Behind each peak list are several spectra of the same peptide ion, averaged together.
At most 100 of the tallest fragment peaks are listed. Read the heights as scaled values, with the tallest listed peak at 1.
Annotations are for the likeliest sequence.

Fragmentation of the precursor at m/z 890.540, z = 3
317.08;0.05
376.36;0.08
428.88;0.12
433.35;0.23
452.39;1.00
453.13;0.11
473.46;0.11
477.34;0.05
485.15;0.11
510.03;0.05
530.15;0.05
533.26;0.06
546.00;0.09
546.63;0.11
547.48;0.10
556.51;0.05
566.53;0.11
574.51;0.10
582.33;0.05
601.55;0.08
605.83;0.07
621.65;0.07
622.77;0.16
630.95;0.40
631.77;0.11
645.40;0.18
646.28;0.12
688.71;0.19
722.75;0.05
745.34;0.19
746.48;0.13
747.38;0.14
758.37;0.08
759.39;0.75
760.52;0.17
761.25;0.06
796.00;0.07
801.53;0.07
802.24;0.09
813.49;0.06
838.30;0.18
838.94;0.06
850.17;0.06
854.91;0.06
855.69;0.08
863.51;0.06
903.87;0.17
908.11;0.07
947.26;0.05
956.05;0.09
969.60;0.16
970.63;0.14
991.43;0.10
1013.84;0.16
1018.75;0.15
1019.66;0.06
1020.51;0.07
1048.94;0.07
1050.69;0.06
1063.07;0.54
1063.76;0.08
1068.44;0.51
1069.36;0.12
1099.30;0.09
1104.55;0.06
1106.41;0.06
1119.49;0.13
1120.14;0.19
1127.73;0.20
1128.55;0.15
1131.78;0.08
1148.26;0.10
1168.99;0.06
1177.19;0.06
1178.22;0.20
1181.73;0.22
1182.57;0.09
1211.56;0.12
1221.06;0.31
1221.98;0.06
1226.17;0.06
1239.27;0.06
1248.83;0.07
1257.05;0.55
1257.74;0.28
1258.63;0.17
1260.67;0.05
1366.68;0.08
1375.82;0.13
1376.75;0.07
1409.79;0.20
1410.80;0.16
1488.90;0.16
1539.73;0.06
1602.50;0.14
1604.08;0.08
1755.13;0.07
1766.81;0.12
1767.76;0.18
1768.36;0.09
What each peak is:
376.36	y1 +K(tmt)
433.35	y2 +G
452.39	y4(2+) +K(tmt)L
1018.75	y5 +D
510.03	y5(2+)
1131.78	y6 +I
566.53	y6(2+)
1260.67	y7 +E
630.95	y7(2+)
1375.82	y8 +D
688.71	y8(2+)
1488.90	y9 +I
745.34	y9(2+)
801.53	y10(2+) +L
956.05	y13(2+) +PLV
1048.94	y15(2+) +AN
1099.30	y16(2+) +T
1127.73	y17(2+) +G
1177.19	y18(2+) +V
317.08	b1 +(tmt)-S
473.46	b3 +VG
574.51	b4 +T
645.40	b5 +A
759.39	b6 +N
428.88	b7(2+) +P
969.60	b8 +L
1181.73	b10 +VL
1409.79	b12 +ID
1063.07	b16(2+)
947.26	y13-H2O(2+)
1050.69	b9-H2O
582.33	b10-H2O(2+)
760.52	b6 M+1
1019.66	y5 M+1
1182.57	b10 M+1
1376.75	y8 M+1
1410.80	b12 M+1
First choice: (tmt)-SVGTANPLVLIDEIDK(tmt)LGK(tmt), 0.99
PTMs: a TMT 6/10/11-plex tag on the N-terminus, a TMT 6/10/11-plex tag on K16 and a TMT 6/10/11-plex tag on K19 | Calculated monoisotopic mass: 2668.5984 Da | Explained intensity: 47% | Bond coverage: 18 of 18 | Protein match: Lon protease homolog, mitochondrial (LON2, P93648) | Stretches of unproven order: none

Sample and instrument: The sample comes from Zea mays. These are CID spectra. Expect fragment mass errors of up to 0.5 m/z.